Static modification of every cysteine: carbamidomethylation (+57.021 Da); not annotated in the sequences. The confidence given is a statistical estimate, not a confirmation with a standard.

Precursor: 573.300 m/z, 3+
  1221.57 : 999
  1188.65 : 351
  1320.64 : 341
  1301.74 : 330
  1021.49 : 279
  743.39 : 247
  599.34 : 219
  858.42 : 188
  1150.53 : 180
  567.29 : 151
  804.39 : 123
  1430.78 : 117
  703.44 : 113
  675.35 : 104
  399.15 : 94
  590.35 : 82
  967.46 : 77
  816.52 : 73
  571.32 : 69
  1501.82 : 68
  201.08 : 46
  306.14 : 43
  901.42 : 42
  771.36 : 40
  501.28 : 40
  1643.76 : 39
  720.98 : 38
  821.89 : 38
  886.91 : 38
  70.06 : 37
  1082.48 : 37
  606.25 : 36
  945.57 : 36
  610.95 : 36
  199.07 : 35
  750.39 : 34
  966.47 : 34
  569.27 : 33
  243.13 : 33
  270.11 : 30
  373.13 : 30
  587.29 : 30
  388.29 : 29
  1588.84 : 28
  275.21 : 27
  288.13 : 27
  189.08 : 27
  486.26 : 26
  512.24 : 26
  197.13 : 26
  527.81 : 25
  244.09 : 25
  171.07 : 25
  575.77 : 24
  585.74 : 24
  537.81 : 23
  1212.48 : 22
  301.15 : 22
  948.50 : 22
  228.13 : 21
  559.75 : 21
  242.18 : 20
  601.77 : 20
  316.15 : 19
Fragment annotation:
275.21 → y2 +KK
388.29 → y3 +L
590.35 → y5 +SD
703.44 → y6 +L
816.52 → y7 +L
945.57 → y8 +E
537.81 → y9++ +E
1188.65 → y10 +N
1301.74 → y11 +I
1430.78 → y12 +E
1501.82 → y13 +A
501.28 → y13+++
1588.84 → y14 +S
199.07 → b2-H2O
270.11 → b3-H2O
399.15 → b4-H2O
512.24 → b5-H2O
189.08 → a2
567.29 → precursor-H2O+++
Putative IDs:
- ESAEINEELLSDLKK, 99%
Formula: C73H124N18O29; Explained intensity: 30%; Bond coverage: 12 of 14; Source protein: DUF3501 family protein (CPM_0889, A0A1N5UC08); Position in protein: 172-186; Precursor neutral mass: 1716.878 Da

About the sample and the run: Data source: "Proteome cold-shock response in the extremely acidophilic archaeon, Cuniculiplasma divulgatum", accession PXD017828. The sample originates from Cuniculiplasma divulgatum. The enzyme used for digestion was trypsin.